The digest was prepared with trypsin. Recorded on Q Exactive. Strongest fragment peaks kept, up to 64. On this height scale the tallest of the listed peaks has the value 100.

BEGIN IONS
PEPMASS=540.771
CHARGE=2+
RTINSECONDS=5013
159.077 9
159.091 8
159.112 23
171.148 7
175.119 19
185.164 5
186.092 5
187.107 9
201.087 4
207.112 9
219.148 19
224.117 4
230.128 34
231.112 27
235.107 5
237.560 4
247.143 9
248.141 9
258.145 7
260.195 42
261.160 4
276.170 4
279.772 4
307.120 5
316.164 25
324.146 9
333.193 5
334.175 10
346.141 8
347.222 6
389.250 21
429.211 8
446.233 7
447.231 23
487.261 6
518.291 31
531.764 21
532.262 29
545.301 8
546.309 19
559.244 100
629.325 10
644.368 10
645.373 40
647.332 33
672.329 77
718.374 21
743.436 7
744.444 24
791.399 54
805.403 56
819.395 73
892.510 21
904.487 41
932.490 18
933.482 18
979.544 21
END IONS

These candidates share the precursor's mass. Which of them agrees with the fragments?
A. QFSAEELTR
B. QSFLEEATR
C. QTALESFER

The answer is A.

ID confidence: 0.99
Peak annotations: 805.403: y7; 647.332: y5; 518.291: y4; 532.262: precursor-NH3++; 389.250: y3; 531.764: precursor-H2O++; 718.374: y6; 175.119: y1; 629.325: y5-H2O; 248.141: a2; 346.141: b3-NH3; 276.170: y2